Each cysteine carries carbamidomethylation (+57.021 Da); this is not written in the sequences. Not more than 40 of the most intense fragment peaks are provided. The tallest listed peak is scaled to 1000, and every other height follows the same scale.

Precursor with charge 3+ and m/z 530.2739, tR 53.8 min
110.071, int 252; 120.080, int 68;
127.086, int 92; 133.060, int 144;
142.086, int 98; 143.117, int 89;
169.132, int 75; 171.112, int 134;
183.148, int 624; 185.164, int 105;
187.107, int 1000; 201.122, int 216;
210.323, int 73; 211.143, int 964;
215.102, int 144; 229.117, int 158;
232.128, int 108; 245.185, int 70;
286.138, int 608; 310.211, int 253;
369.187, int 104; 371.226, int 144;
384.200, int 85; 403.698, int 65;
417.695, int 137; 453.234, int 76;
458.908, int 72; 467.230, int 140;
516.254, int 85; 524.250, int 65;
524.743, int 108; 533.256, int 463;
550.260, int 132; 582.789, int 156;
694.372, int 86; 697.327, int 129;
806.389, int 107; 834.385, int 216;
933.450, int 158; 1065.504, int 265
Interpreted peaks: 133.060 y1 +N; 232.128 y2 +V; 369.187 y3 +H; 516.254 y4 +F; 1065.504 y9; 533.256 y9^2; 582.789 y10^2 +V; 458.908 y12^3 +PL; 215.102 b2 +DV; 524.250 y9-H2O^2; 524.743 y9-NH3^2; 187.107 a2; 310.211 int VPL; 384.200 int HVF; 550.260 int PTDHV; 697.327 int PTDHVF; 110.071 immonium H; 120.080 immonium F
Matches: {"DVPLVPTDHVFHVN": "confident, 99%"}
Molecular formula: C73H109N19O21
Calculated mass: 1587.8045 Da
Precursor error: -2.9 ppm
Explained intensity: 45%
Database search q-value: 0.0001
Protein match: Aspartate aminotransferase (LOC116291719, A0A6P8HQA5)
Residues: 10-23
Peptide ends: one end was not made by the enzyme

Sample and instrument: The sample derives from Actinia fragacea. Experimental condition: extract: SDT buffer protein extract, trypsin digest. For digestion, trypsin was used. Note that the data were acquired on Q Exactive HF with HCD fragmentation.